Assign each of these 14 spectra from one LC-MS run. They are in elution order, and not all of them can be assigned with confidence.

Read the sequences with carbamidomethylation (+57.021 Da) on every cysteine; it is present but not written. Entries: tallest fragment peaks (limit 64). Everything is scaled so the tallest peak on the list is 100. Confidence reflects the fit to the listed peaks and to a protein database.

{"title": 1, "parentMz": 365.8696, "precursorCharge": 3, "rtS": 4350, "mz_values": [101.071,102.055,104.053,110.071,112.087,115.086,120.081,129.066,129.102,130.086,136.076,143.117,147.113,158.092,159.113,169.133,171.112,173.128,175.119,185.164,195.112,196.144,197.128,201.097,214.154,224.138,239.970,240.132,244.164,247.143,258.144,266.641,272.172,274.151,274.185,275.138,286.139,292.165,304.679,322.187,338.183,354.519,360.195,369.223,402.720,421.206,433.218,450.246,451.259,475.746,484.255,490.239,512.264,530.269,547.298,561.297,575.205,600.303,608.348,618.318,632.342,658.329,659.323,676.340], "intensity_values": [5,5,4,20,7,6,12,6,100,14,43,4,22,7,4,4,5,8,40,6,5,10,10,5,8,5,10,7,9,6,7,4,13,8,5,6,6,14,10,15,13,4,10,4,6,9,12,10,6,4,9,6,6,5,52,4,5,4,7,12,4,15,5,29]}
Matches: {"KYKEPQFR": "99%"}
Calculated mass: 1094.5873 Da
Protein match: Adenylate kinase 9 (AK9, Q5TCS8)
Location: 1882-1889
Labelled peaks: 101.07 imm(Q), 102.06 imm(E), 112.09 imm(R-NH3), 120.08 imm(F), 136.08 imm(Y), 158.09 y1-NH3, 175.12 y1, 240.13 internal KE-H2O, 258.14 internal KE, 266.64 b4-NH3++, 274.15 y4++, 275.14 b2-NH3, 292.17 b2, 322.19 y2, 360.20 parent-NH3+++, 402.72 y6++, 421.21 internal YKE, 433.22 y3-NH3, 450.25 y3, 484.26 y7++, 530.27 y4-NH3, 547.30 y4, 658.33 y5-H2O, 676.34 y5

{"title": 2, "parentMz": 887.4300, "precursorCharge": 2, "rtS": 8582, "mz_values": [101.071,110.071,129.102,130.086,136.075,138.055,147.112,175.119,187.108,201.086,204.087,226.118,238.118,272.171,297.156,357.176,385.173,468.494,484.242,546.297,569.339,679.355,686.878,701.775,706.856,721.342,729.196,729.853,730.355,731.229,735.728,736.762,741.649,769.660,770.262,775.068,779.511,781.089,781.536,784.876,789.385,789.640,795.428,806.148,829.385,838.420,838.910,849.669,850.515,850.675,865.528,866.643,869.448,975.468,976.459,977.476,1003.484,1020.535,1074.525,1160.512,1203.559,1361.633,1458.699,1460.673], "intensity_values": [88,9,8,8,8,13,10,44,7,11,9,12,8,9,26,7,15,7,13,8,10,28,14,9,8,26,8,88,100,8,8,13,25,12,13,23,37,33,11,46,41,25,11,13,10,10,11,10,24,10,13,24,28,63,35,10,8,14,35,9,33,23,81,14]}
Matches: {"VSQPSAEVWNENKER selected as M+1": "90%"}
Calculated mass: 1771.8489 Da
Protein match: Golgi-associated RAB2 interactor protein 3 (GARIN3, Q8TC56)
Location: 417-431
Labelled peaks: 101.07 imm(Q), 175.12 y1, 187.11 b2, 297.16 b3-H2O, 385.17 internal PSAE, 484.24 internal PSAEV, 546.30 y4, 721.34 y12-NH3++, 729.85 y12++, 730.36 y12++ iso1, 784.88 y13-H2O++, 789.39 y6, 975.47 y7, 1074.53 y8, 1203.56 y9, 1361.63 y11, 1458.70 y12

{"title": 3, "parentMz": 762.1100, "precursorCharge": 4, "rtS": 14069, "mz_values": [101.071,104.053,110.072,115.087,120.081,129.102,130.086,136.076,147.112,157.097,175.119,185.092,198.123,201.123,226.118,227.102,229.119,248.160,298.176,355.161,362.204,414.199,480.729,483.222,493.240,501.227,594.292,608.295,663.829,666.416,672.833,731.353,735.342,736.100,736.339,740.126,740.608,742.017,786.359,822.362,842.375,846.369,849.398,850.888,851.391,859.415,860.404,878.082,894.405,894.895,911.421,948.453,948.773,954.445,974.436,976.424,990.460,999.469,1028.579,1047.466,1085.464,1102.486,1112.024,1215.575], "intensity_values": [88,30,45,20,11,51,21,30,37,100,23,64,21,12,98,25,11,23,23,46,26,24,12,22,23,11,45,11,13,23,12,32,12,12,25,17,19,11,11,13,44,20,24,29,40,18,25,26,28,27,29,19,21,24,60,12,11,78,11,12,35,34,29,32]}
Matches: {"SPQTSPSHPQPLSPEQMLQDQHTMNTK selected as M+1": "90%"}
Calculated mass: 3043.4128 Da
Protein match: Protein FAM186B (FAM186B, Q8IYM0)
Location: 182-208
Labelled peaks: 101.07 imm(Q), 104.05 imm(M), 110.07 imm(H), 129.10 y1-H2O, 130.09 y1-NH3, 147.11 y1, 157.10 a2, 185.09 b2, 198.12 internal PQ-CO, 201.12 internal LS, 226.12 internal PQ, 227.10 internal PE, 248.16 y2, 298.18 internal PLS, 355.16 internal PEQ, 362.20 y3, 414.20 b4, 483.22 b5-H2O, 493.24 y4, 501.23 b5, 594.29 y5, 608.30 y10++, 663.83 b13-H2O++, 672.83 b13++, 731.35 y6, 822.36 b8, 842.38 y7-NH3, 850.89 y14++, 851.39 b23+++, 859.42 y7, 894.41 y15++, 911.42 y24+++, 974.44 y8, 990.46 y17-H2O++, 999.47 y17++, 1047.47 b10, 1085.46 y9-NH3, 1102.49 y9, 1112.02 y19++, 1215.58 y10

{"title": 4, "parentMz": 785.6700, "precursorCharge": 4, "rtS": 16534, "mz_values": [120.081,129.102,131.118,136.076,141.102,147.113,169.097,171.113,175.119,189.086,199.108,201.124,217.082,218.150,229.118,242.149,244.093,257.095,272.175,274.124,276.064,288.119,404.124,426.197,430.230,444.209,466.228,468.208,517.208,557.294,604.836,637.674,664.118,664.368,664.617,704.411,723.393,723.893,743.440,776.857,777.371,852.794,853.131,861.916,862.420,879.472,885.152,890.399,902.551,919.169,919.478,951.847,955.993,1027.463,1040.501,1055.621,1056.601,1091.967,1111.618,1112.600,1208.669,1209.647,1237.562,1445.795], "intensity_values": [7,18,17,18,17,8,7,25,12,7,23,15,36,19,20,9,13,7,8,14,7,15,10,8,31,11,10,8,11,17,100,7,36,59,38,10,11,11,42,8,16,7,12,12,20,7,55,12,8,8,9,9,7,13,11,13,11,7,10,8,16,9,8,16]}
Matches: {"TDAPTPGSNSTPGLRPVPGKPPGVDPLASSLR selected as M+1": "90%"}
Calculated mass: 3137.6469 Da
Protein match: Transducin-like enhancer protein 4 (TLE4, Q04727)
Location: 330-361
Labelled peaks: 175.12 y1, 189.09 a2, 217.08 b2, 288.12 b3, 466.23 internal PPGVD, 468.21 b5-H2O, 604.84 y12++, 743.44 y7, 852.79 y26+++, 853.13 y26+++ iso1, 885.15 y27+++, 1111.62 y11, 1208.67 y12

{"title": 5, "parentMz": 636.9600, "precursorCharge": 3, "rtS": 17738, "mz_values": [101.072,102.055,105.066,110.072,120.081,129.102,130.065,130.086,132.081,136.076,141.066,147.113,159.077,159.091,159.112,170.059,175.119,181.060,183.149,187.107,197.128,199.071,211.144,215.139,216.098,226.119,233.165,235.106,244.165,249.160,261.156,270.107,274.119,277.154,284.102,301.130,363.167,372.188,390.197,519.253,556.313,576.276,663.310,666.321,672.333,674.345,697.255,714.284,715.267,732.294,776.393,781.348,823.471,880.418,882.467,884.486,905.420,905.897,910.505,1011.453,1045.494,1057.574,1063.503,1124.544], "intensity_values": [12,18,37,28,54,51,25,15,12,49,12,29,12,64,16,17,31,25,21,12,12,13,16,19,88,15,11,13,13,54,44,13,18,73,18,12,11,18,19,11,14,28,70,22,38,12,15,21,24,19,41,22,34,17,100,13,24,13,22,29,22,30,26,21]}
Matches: {"WNTDNTLGTEISWENK selected as M+1": "65%", "WNTDN(+0.98)TLGTEISWENK": "20%"}
Protein match: Non-selective voltage-gated ion channel VDAC3 (VDAC3, Q9Y277)
Location: 75-90
Labelled peaks (first sequence): 102.06 imm(E), 129.10 y1-H2O, 130.09 y1-NH3, 147.11 y1, 159.09 imm(W), 261.16 y2, 284.10 b2-NH3, 301.13 b2, 372.19 y3-H2O, 390.20 y3, 576.28 y4, 663.31 y5, 714.28 b6-H2O, 715.27 b6-NH3, 732.29 b6, 776.39 y6, 1045.49 y9-H2O, 1063.50 y9
Apparently also in the isolation window: VSDNMTHLMVDFSQER (3+), giving 175.12 y1, 187.11 b2, 519.25 y4, 666.32 y5, 781.35 y6, 880.42 y7, 1011.45 y8, 1124.54 y9

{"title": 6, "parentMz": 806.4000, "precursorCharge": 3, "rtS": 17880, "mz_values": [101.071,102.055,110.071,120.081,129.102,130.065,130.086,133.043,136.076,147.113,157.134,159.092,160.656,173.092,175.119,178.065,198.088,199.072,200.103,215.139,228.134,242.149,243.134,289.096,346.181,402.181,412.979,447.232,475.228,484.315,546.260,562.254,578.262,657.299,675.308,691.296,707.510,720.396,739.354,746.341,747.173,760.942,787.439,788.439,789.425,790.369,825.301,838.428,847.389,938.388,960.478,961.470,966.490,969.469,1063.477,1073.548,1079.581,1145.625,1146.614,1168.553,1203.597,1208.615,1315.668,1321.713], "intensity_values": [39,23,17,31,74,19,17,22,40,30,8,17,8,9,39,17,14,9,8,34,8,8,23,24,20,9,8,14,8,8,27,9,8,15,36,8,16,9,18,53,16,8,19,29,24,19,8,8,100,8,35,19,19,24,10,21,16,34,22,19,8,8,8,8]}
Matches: {"QSEADNN(+0.98)TLKLELITAEAEGNR": "35%", "QSEADN(+0.98)NTLKLELITAEAEGNR": "30%", "Q(+0.98)SEADNNTLKLELITAEAEGNR": "15%", "QSEADNNTLKLELITAEAEGNR selected as M+1": "5%"}
Protein match: Testis-specific gene 10 protein (TSGA10, Q9BZW7)
Location: 433-454
Labelled peaks (first sequence): 101.07 a1, 102.06 imm(E), 175.12 y1, 198.09 b2-H2O, 199.07 b2-NH3, 346.18 y3, 475.23 y4, 484.32 internal LKLE, 546.26 y5, 657.30 y6-H2O, 675.31 y6, 746.34 y7, 847.39 y8, 960.48 y9, 1073.55 y10, 1315.67 y12

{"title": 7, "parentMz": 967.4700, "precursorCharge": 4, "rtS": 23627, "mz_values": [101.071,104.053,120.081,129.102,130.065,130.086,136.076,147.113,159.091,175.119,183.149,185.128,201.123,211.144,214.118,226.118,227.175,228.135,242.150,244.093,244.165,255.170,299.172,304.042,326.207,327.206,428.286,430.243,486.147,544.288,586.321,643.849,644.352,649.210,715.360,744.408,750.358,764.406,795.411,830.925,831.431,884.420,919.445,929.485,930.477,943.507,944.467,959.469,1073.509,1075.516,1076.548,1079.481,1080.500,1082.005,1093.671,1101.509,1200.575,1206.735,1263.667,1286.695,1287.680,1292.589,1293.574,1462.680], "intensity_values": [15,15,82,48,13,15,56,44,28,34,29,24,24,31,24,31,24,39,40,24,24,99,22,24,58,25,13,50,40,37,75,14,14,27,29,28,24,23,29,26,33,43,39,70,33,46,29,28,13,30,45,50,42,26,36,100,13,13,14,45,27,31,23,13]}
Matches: {"LQGAVPFVHTNVPQSMFSYDCSNPLFGQTVNPWK selected as M+1": "90%"}
Calculated mass: 3864.8392 Da
Protein match: Fatty-acid amide hydrolase 1 (FAAH, O00519)
Location: 176-209
Labelled peaks: 101.07 imm(Q), 104.05 imm(M), 120.08 imm(F), 129.10 y1-H2O, 130.09 y1-NH3, 136.08 imm(Y), 147.11 y1, 159.09 imm(W), 228.14 internal GAV, 242.15 b2, 299.17 b3, 430.24 y3, 544.29 y4, 586.32 y10-H2O++, 643.85 y11++, 644.35 y11++ iso1, 744.41 y6, 929.49 y8, 1076.55 y9, 1080.50 y18++, 1101.51 b20-NH3++, 1263.67 b12, 1286.70 y11, 1293.57 y22-NH3++

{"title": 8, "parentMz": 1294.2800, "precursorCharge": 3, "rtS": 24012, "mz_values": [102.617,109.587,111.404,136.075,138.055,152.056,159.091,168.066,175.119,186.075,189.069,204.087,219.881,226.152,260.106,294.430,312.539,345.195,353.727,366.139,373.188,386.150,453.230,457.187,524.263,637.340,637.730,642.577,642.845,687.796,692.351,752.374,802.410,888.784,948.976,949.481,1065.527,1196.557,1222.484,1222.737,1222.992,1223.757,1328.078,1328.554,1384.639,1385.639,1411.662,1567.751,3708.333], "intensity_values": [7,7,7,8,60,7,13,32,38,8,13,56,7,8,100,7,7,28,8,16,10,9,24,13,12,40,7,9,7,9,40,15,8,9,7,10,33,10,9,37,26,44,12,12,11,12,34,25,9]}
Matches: {"MGAISQANINLIGSHCGVSTGEDGVSQMALEDLAMFR selected as M+1": "90%"}
Calculated mass: 3878.8060 Da
Protein match: Transketolase-like protein 2 (TKTL2, Q9H0I9)
Location: 406-442
Labelled peaks: 175.12 y1, 189.07 b2, 260.11 b3, 345.20 a4, 373.19 b4, 453.23 y3, 524.26 y4, 637.34 y5, 752.37 y6, 1065.53 y9, 1411.66 y12, 1567.75 y14

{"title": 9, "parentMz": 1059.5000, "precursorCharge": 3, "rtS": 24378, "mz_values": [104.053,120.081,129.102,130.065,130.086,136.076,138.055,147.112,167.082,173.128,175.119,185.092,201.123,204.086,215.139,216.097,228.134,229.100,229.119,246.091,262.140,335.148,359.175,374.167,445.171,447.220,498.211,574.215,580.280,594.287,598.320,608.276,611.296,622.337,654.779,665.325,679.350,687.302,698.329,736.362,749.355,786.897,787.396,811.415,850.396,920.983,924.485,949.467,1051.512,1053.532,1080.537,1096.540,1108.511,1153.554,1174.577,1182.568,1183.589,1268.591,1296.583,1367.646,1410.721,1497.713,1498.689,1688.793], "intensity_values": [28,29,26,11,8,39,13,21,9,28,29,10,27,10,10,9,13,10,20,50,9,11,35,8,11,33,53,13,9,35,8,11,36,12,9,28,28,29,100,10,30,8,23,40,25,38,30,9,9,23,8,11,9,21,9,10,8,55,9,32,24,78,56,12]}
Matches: {"TVPMINQGSYSENSGIPSMEELISIYCR selected as M+1": "90%"}
Calculated mass: 3174.4672 Da
Protein match: Acyl-CoA dehydrogenase family member 11 (ACAD11, Q709F0)
Location: 267-294
Labelled peaks: 104.05 imm(M), 136.08 imm(Y), 173.13 a2, 175.12 y1, 201.12 b2, 335.15 y2, 359.18 internal MIN, 445.17 internal PSME, 498.21 y3, 574.22 internal PSMEE, 611.30 y4, 687.30 internal PSMEEL, 698.33 y5, 749.36 y12++, 811.42 y6, 924.49 y7, 1053.53 y8, 1182.57 y9, 1296.58 y10-NH3, 1497.71 y12

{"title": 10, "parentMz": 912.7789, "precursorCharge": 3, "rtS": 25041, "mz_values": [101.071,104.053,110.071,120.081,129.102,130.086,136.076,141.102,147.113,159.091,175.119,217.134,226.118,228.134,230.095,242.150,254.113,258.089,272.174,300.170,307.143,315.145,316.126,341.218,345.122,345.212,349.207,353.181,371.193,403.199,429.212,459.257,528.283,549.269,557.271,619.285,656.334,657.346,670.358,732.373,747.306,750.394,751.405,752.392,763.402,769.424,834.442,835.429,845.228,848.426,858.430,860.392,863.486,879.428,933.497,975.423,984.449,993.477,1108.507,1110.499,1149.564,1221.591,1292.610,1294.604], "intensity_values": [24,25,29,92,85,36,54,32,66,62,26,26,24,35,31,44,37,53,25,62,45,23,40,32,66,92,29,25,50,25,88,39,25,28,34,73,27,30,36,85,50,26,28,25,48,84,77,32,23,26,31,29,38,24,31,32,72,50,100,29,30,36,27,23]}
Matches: {"IWELQVPCSPSFAIDNFLCNPTK": "99%"}
Calculated mass: 2735.3087 Da
Protein match: Dynein axonemal heavy chain 2 (DNAH2, Q9P225)
Location: 3341-3363
Labelled peaks: 101.07 imm(Q), 120.08 imm(F), 129.10 y1-H2O, 130.09 y1-NH3, 147.11 y1, 159.09 imm(W), 228.13 internal QV, 230.10 internal PC-CO, 242.15 internal LQ, 258.09 internal PC, 272.17 a2, 300.17 b2, 316.13 internal WE, 341.22 internal LQV, 345.12 internal PCS, 345.21 y3, 353.18 internal ELQ-H2O, 371.19 internal ELQ, 403.20 internal PSFA, 429.21 b3, 459.26 y4, 557.27 internal WELQ, 619.29 y5, 670.36 b5, 732.37 y6, 751.41 b6-H2O, 752.39 b6-NH3, 769.42 b6, 879.43 y7, 984.45 y17++, 993.48 y8, 1108.51 y9, 1221.59 y10

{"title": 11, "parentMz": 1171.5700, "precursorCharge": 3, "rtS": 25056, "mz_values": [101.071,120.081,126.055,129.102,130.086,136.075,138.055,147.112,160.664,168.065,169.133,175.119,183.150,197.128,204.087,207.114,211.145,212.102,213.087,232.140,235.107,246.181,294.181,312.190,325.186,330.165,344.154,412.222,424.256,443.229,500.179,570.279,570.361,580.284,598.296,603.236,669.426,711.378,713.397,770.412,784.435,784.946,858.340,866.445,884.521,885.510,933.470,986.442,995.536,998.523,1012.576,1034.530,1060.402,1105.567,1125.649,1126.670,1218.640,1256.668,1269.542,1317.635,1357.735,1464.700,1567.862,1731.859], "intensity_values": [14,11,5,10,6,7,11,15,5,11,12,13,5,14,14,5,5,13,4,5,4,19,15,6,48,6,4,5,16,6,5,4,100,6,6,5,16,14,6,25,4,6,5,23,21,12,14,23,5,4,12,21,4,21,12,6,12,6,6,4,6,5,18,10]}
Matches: {"PVQSWLCDPDAMEQGETPLTMLQSQVPNIVK selected as M+1": "90%"}
Calculated mass: 3510.6833 Da
Protein match: Cullin-associated NEDD8-dissociated protein 1 (CAND1, Q86VP6)
Location: 407-437
Labelled peaks: 101.07 imm(Q), 129.10 y1-H2O, 130.09 y1-NH3, 147.11 y1, 169.13 a2, 183.15 internal PL-CO, 197.13 b2, 211.15 internal PL, 212.10 internal PN, 213.09 internal DP, 246.18 y2, 294.18 internal TPL-H2O, 312.19 internal TPL, 325.19 b3, 344.15 internal QSQ, 412.22 b4, 424.26 internal VPNI, 443.23 internal PLTM, 570.36 y5, 580.28 b5-H2O, 598.30 b5, 669.43 y6, 711.38 b6, 784.44 y14++, 884.52 y8, 986.44 b8, 995.54 y9-NH3, 1012.58 y9, 1125.65 y10, 1269.54 b11, 1357.74 y12, 1567.86 y14

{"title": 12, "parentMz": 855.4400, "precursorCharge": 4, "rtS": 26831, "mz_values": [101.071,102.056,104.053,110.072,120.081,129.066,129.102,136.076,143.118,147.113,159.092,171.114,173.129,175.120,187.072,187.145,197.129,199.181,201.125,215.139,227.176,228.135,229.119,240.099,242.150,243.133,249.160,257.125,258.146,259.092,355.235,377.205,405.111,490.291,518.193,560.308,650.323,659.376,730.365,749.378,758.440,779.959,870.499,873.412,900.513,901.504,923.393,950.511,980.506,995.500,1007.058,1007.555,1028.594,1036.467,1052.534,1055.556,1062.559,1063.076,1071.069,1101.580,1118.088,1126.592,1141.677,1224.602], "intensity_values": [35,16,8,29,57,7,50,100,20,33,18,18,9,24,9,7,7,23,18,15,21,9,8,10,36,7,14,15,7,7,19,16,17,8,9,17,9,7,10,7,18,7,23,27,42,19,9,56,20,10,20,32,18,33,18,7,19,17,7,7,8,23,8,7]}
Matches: {"ILQMEEEYIQ(+0.98)QLCEDIIQLKPDVVITEK": "65%", "ILQMEEEYIQQ(+0.98)LCEDIIQLKPDVVITEK": "25%", "ILQMEEEYIQQLCEDIIQLKPDVVITEK selected as M+1": "5%"}
Protein match: T-complex protein 1 subunit gamma (CCT3, P49368)
Location: 267-294
Labelled peaks (first sequence): 101.07 imm(Q), 102.06 imm(E), 104.05 imm(M), 129.10 y1-H2O, 136.08 imm(Y), 147.11 y1, 187.15 internal IT-CO, 197.13 internal IT-H2O, 199.18 a2, 201.13 internal DI-CO, 215.14 internal IT, 227.18 b2, 229.12 internal DI, 242.15 internal LQ, 243.13 internal IQ(+0.98), 258.15 y2-H2O, 259.09 internal EE, 355.24 b3, 377.21 y3, 405.11 internal CED, 490.29 y4, 518.19 internal QMEE, 870.50 y15++, 873.41 b7, 900.51 y8, 950.51 y16++, 1007.06 y17++, 1007.56 y17++ iso1, 1028.59 y9, 1036.47 b8, 1062.56 y18-NH3++, 1071.07 y18++, 1126.59 y19-H2O++, 1141.68 y10

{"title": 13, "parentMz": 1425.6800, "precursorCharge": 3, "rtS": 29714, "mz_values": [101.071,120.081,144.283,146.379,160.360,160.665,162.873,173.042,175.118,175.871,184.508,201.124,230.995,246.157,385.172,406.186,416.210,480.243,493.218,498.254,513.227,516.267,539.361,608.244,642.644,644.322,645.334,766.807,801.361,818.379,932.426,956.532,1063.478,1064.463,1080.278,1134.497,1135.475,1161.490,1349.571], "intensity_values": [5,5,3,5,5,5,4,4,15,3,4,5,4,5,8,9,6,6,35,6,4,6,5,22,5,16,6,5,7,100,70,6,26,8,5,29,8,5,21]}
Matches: {"VESSLQPEASLSLNTIFSFGSTLCQDISQAMNPIDSCAR selected as M+1": "85%"}
Calculated mass: 4272.9977 Da
Protein match: Spermatogenesis-associated protein 31D1 (SPATA31D1, Q6ZQQ2)
Location: 256-294
Labelled peaks: 101.07 imm(Q), 120.08 imm(F), 175.12 y1, 201.12 a2, 246.16 y2, 385.17 b4-H2O, 406.19 y3, 416.21 internal SSLQ, 493.22 y4, 498.25 b5-H2O, 516.27 b5, 608.24 y5, 644.32 b6, 801.36 y7-NH3, 818.38 y7, 932.43 y8, 1063.48 y9, 1134.50 y10

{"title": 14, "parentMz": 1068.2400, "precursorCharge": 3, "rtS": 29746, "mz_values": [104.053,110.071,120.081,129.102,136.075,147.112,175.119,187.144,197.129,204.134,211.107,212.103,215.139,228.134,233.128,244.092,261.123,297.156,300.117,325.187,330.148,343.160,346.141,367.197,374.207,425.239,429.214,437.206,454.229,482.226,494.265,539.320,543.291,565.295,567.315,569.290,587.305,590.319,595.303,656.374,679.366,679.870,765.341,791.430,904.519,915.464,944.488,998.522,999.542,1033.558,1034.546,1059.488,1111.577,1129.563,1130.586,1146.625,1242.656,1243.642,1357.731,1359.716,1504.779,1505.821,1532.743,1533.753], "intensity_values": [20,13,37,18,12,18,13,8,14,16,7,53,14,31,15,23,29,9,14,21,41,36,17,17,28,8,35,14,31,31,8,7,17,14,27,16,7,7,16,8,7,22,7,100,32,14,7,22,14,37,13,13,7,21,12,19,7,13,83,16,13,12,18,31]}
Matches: {"LTSVDAPLFNAIVQDLFPNIELPVIDYGK selected as M+1": "85%"}
Calculated mass: 3200.7009 Da
Protein match: Dynein axonemal heavy chain 2 (DNAH2, Q9P225)
Location: 2015-2043
Labelled peaks: 120.08 imm(F), 129.10 y1-H2O, 136.08 imm(Y), 147.11 y1, 187.14 a2, 197.13 b2-H2O, 204.13 y2, 212.10 internal PN, 215.14 b2, 228.13 internal VQ, 244.09 internal QD, 325.19 internal PNI, 343.16 internal VQD, 367.20 y3, 425.24 internal PVID, 454.23 internal PNIE, 482.23 y4, 543.29 internal PLFNA, 567.32 internal PNIEL, 569.29 b6-H2O, 587.31 b6, 595.30 y5, 656.37 internal PLFNAI, 679.37 y12++, 679.87 y12++ iso1, 791.43 y7, 904.52 y8, 1033.56 y9, 1111.58 b11-H2O, 1146.63 y10, 1242.66 b12, 1243.64 y11-NH3, 1357.73 y12, 1504.78 y13

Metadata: In terms of species, the sample is from Homo sapiens. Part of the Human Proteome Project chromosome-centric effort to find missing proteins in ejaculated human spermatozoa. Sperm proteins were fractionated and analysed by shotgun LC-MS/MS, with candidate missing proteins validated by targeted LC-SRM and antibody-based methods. Experimental condition: material: ejaculated spermatozoa. Digestion enzyme: trypsin. Spectra were acquired by HCD fragmentation.